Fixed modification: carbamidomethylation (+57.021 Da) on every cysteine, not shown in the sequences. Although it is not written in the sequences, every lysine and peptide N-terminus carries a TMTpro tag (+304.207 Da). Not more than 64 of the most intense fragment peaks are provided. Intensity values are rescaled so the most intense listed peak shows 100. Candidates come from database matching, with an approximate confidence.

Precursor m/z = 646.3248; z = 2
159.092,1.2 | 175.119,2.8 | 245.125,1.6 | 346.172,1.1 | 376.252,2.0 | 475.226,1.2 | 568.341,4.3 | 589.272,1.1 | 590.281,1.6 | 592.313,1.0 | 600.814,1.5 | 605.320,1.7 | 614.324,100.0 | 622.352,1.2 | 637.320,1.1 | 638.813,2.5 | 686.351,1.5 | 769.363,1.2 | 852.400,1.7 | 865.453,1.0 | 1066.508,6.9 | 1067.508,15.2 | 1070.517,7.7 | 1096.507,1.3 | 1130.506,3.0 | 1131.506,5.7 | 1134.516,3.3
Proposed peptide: AM[Oxidation]YWGTSR [80%]
Observed mass: 1290.635 Da
Fragment matches: 614.324: precursor-64(2+), 175.119: y1, 376.252: b1, 852.400: y7-64, 245.125: y2-17, 686.351: b3, 622.352: b3-64, 769.363: y6, 159.092: W immonium, 346.172: y3-17, 637.320: precursor-18(2+), 589.272: y5-17, 865.453: b5-64

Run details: This one is from Mus musculus. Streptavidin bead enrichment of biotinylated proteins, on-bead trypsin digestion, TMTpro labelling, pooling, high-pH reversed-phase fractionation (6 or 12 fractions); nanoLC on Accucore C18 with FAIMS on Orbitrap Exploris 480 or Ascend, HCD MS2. Conditions of this sample: extract: streptavidin-enriched biotinylated proteins; fraction: fraction 9. Protein cleavage by trypsin. The fragments were produced by HCD.